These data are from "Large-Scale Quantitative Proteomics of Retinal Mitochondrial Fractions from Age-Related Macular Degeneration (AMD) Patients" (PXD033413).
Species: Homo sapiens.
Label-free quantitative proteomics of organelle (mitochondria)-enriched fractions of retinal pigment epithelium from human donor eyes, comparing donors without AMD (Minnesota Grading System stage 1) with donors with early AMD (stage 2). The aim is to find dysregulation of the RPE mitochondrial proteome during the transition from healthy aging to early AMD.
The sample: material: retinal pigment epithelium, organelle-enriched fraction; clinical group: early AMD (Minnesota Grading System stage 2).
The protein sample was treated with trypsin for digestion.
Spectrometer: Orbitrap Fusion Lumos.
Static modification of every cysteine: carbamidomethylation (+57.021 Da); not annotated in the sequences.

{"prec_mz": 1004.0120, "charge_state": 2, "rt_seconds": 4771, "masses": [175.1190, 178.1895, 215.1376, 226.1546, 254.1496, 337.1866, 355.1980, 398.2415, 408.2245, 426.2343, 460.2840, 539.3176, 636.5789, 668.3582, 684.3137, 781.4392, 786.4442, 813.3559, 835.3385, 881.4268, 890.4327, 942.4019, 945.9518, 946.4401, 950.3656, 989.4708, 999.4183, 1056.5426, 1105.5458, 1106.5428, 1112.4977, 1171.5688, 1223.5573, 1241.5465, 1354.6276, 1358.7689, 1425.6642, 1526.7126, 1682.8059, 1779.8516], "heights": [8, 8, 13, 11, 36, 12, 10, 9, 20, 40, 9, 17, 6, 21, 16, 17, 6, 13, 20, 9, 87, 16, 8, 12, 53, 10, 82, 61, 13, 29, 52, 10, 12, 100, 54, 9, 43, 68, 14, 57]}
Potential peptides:
1) KVPGVTAIELGEETCTFR 99%
Modified residues: only the fixed ones | Molecular formula: C87H143N23O29S | Error: -2.4 ppm | Cleavages seen: 12 of 17 | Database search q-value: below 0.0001 | Source protein: RNA-binding protein FXR2 (FXR2, P51116) | Measured neutral mass: 2006.009 Da | Residues the ladder does not order: K1-V2, G4-V5, T14-F17
Fragment assignments:
* 175.1190 = y1
* 684.3137 = y5
* 813.3559 = y6
* 942.4019 = y7
* 999.4183 = y8
* 1112.4977 = y9
* 1241.5465 = y10
* 1354.6276 = y11
* 1425.6642 = y12
* 1526.7126 = y13
* 1682.8059 = y15
* 1779.8516 = y16
* 890.4327 = y16(2+)
* 881.4268 = y16-18(2+)
* 254.1496 = VPG internal
* 355.1980 = PGVT internal
* 426.2343 = PGVTA internal
* 539.3176 = PGVTAI internal
Likely interfering peptide: DRGPMYDDPTLPEGWTR (2+), giving b7 835.3385, b8 950.3656, y9 1056.5426, y10 1171.5688